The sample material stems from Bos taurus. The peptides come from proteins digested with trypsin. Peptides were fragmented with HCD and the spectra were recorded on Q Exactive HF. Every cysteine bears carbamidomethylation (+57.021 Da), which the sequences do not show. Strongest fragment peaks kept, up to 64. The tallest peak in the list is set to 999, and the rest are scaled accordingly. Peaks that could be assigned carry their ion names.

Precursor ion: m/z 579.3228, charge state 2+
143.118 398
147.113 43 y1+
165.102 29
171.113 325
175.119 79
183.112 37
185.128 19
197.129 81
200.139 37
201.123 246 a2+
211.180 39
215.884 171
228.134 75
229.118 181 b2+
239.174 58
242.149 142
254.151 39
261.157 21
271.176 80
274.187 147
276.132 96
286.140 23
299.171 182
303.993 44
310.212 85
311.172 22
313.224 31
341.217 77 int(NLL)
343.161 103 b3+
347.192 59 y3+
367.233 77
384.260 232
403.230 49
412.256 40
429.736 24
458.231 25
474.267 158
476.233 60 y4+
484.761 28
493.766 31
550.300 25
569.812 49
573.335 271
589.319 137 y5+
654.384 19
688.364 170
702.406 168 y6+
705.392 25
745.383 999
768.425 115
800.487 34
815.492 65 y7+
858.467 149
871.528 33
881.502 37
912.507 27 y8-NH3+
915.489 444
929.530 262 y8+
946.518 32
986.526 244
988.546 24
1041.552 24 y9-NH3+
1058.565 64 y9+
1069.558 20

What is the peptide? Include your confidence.
VENLLLEAEK
Match probability: 99%
Probable co-eluting peptide: GLAGLGDVAEVR, 2+, precursor 578.82. Ions: b2+ 171.113, y1+ 175.119, b3+ 242.149, y2+ 274.187, b4+ 299.171, y3+ 403.230, b5+ 412.256, y4+ 474.267, y5+ 573.335, y6+ 688.364, y7+ 745.383, y8+ 858.467, y9+ 915.489, y10+ 986.526